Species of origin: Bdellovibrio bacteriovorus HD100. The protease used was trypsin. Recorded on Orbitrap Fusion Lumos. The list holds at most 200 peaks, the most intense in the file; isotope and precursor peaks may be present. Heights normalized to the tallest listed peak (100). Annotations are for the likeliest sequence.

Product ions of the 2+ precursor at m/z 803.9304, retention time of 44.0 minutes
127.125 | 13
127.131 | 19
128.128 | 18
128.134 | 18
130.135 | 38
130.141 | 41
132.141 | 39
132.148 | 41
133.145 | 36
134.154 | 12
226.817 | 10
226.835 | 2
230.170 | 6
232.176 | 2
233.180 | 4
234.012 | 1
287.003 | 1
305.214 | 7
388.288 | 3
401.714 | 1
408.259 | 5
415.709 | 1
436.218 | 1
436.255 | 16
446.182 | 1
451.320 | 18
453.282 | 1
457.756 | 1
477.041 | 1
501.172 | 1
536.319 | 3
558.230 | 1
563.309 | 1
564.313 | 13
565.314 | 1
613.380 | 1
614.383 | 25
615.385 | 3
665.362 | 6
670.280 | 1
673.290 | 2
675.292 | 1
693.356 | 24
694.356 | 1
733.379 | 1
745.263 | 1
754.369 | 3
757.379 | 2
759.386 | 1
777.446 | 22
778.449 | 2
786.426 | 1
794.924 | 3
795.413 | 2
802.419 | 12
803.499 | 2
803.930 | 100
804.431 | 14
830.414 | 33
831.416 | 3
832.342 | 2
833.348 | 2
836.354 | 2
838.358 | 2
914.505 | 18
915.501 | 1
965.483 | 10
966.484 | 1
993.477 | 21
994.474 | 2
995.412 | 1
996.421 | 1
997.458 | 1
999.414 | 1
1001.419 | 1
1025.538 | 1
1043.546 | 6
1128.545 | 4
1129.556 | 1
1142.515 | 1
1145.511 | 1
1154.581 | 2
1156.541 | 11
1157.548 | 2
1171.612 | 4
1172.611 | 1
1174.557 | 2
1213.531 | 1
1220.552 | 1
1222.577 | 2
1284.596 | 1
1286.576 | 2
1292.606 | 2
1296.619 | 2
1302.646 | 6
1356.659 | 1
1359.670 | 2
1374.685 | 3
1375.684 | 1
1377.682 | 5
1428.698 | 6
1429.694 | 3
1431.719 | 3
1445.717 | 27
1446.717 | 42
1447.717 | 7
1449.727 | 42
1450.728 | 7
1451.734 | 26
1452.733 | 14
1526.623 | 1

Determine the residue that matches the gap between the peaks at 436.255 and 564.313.
The spacing comes out at 128.058. That corresponds to glutamine (Q), residue mass 128.059.

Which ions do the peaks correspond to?
451.320 is y1 | 614.383 is y2 | 777.446 is y3 | 914.505 is y4 | 457.756 is y4^2 | 1043.546 is y5 | 1171.612 is y6 | 436.255 is b1 | 564.313 is b2 | 693.356 is b3 | 830.414 is b4 | 415.709 is b4^2 | 993.477 is b5 | 1156.541 is b6 | 1025.538 is y5-H2O | 1154.581 is y6-NH3 | 408.259 is a1 | 536.319 is a2 | 665.362 is a3 | 802.419 is a4 | 965.483 is a5 | 1128.545 is a6 | 794.924 is prec-H2O^2 | 795.413 is prec-NH3^2 | 803.930 is prec^2 | 558.230 is QEHY internal | 305.214 is intact tag | 127.125 is reporter ion | 127.131 is reporter ion | 128.128 is reporter ion | 128.134 is reporter ion | 130.135 is reporter ion | 130.141 is reporter ion | 132.141 is reporter ion | 132.148 is reporter ion | 133.145 is reporter ion | 134.154 is reporter ion | 565.314 is b2 M+1 | 615.385 is y2 M+1 | 694.356 is b3 M+1 | 778.449 is y3 M+1 | 804.431 is prec^2 M+1 | 831.416 is b4 M+1 | 915.501 is y4 M+1 | 966.484 is a5 M+1 | 994.474 is b5 M+1 | 1129.556 is a6 M+1 | 1157.548 is b6 M+1 | 1172.611 is y6 M+1

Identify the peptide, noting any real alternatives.
(tmtpro)-MQEHYYK(tmtpro) (confidence 99%)

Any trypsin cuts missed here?
No, none.

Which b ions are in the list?
b1, b2, b3, b4, b5 and b6.